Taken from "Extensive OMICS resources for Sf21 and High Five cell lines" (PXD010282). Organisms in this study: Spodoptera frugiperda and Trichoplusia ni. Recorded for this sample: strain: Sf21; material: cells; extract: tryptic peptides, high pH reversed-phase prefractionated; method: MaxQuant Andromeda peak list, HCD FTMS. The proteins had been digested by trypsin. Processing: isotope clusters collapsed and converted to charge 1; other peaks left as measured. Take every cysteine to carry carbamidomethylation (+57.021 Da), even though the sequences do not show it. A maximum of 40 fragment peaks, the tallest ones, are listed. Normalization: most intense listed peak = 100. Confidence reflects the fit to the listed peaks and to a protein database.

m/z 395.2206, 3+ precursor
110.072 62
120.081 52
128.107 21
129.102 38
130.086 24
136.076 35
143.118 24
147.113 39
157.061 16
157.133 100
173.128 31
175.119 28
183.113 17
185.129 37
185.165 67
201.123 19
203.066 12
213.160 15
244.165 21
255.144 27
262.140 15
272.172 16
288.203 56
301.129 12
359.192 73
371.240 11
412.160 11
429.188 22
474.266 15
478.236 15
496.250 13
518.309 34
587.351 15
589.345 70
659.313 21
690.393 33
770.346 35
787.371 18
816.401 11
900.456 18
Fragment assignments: {"147.113": "y1 +K", "262.140": "y2 +D", "359.192": "y3 +P", "496.250": "y4 +H", "659.313": "y5 +Y", "787.371": "y6 +Q", "900.456": "y7 +L", "213.160": "b2 +VL", "129.102": "y1-H2O", "130.086": "y1-NH3", "478.236": "y4-H2O", "770.346": "y6-NH3", "185.165": "a2", "429.188": "internal-QYH", "110.072": "Imm-H", "136.076": "Imm-Y"}
Candidate: VLALQYHPDK
Match probability: 99%
Other contenders: none close
PTMs: none
Calculated mass: 1182.6397 Da
Bonds covered: 8 of 9
Protein: J domain-containing protein (LOC118282118, A0A2H1WWQ8)
Measured neutral mass: 1182.640 Da
Stretches of unproven order: V1-L2